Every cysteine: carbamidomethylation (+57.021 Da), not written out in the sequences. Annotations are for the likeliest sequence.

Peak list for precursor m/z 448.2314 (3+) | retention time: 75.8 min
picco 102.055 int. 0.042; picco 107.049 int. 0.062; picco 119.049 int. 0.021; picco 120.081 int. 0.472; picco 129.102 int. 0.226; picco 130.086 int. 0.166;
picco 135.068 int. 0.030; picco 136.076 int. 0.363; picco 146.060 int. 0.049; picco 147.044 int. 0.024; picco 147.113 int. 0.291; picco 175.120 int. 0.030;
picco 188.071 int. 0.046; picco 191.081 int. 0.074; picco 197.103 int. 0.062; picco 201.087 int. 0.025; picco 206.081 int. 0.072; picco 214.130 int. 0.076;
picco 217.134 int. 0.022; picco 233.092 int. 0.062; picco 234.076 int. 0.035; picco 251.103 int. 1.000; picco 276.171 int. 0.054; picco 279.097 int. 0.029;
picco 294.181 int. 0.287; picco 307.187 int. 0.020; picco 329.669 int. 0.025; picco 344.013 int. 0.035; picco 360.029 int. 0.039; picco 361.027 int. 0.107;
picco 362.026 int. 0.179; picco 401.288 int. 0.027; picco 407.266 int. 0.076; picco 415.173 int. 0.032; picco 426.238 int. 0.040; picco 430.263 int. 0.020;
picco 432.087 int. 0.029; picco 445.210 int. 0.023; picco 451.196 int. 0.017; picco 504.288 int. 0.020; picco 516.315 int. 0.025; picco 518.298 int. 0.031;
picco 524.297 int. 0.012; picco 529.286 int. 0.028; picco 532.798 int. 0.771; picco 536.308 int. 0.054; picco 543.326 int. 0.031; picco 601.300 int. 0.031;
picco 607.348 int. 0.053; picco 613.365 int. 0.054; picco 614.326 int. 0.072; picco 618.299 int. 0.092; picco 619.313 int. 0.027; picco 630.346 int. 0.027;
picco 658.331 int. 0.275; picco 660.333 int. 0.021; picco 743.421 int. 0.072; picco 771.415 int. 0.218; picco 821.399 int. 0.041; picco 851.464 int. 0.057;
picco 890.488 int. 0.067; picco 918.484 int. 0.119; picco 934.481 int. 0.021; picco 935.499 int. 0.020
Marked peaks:
| m/z | ion |
|---|---|
| 102.055 | Imm-E |
| 120.081 | Imm-F |
| 129.102 | y1-H2O |
| 130.086 | y1-NH3 |
| 136.076 | Imm-Y |
| 147.113 | y1 |
| 201.087 | int AE |
| 214.130 | int GR |
| 251.103 | a2 |
| 276.171 | y2-H2O |
| 279.097 | b2 |
| 294.181 | y2 |
| 407.266 | y3 |
| 426.238 | y7++ |
| 445.210 | int PFAE |
| 504.288 | y8++ |
| 518.298 | y4-H2O |
| 532.798 | y9++ |
| 536.308 | y4 |
| 607.348 | y5 |
| 614.326 | y10++ |
| 851.464 | y7 |
Peptide: DYGRPFAEIFK (99%)
Modified residues: none
Theoretical neutral mass: 1341.6717 Da
Intensity explained: 65%
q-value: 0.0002
Order not fixed by the main ion series: P5-F6

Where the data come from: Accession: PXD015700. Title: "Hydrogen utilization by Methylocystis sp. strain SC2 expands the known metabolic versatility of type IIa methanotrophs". The sample was taken from Methylocystis hydrogenophila. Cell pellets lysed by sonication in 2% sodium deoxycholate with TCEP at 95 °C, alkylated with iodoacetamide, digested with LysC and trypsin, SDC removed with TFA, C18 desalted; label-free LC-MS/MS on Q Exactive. Sample conditions: strain: SC2; material: cells. Digestion enzyme: trypsin. Mass spectrometer: Q Exactive.